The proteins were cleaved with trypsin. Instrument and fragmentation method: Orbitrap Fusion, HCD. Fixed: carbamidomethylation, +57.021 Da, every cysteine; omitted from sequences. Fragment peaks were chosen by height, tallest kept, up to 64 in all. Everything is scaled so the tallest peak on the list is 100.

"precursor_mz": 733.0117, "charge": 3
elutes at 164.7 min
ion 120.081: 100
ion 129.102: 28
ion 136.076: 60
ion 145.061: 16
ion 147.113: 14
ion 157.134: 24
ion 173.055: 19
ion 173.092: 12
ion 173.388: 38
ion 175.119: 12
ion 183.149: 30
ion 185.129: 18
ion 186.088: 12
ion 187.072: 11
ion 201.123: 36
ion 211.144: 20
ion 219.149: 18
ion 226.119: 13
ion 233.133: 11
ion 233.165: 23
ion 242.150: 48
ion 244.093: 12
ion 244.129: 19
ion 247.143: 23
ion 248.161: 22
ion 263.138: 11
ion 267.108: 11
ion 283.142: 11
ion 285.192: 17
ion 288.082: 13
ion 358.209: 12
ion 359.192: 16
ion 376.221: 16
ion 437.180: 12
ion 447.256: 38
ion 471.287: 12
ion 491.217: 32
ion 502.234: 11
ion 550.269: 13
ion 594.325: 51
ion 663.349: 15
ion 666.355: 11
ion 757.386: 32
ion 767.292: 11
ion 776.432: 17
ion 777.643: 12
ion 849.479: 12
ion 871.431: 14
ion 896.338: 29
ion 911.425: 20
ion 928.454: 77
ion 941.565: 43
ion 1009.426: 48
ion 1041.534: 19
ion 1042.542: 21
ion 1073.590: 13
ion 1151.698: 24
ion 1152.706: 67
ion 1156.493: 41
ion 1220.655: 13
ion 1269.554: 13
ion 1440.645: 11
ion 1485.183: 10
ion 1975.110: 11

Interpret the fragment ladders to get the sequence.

With a charge of 3+, the precursor at m/z 733.0117 amounts to 2196.013 Da as a neutral molecule.

Reading from the C-terminal end, the y series starts at water plus a proton (19.018):
y1 147.113: +128.095 = K
y2 248.161: +101.048 = T
y3 376.221: +128.060 = Q
y4 447.256: +71.035 = A
y5 594.325: +147.069 = F
y6 757.386: +163.061 = Y
y7 871.431: +114.045 = N
y8 928.454: +57.023 = G
y9 1041.534: +113.080 = L/I
The whole peptide (MH+) lies 1155.49 above the last y ion, matching unidentified residues

Start at 1.007 (a proton) and follow the b series from the N-terminus:
b2 173.055: +172.048 = possibly D + G (order not shown)
b3 288.082: +115.027 = D
b ion 767.292: +479.210 = unidentified residues
b ion 896.338: +129.046 = E
b ion 1009.426: +113.088 = L/I
b ion 1156.493: +147.067 = F
b ion 1440.645: +284.152 = possibly Q + R (order not shown)

Combined: [gap 172.048]D[gap 479.210]ELFLGNYFAQTK. These steps give only the mass of each gap. Each L may be isoleucine.

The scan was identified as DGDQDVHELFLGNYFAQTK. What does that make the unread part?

172.048 = DG (calculated 172.048)
479.210 = QDVH (calculated 479.213)
Its calculated mass is 2196.012 Da, and the precursor gives 2196.013.

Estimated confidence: 0.99
Peaks accounted for: [(147.113, "y(1) +K"), (248.161, "y(2) +T"), (376.221, "y(3) +Q"), (447.256, "y(4) +A"), (594.325, "y(5) +F"), (757.386, "y(6) +Y"), (871.431, "y(7) +N"), (928.454, "y(8) +G"), (1041.534, "y(9) +L"), (173.055, "b(2) +DG"), (288.082, "b(3) +D"), (767.292, "b(7)"), (896.338, "b(8) +E"), (1009.426, "b(9) +L"), (1156.493, "b(10) +F"), (1440.645, "b(13) +LGN"), (129.102, "y(1)-H2O"), (358.209, "y(3)-H2O"), (359.192, "y(3)-NH3"), (145.061, "a(2)"), (244.093, "internal DQ"), (267.108, "internal HE"), (120.081, "Imm-F"), (136.076, "Imm-Y"), (1042.542, "y(9) isotope")]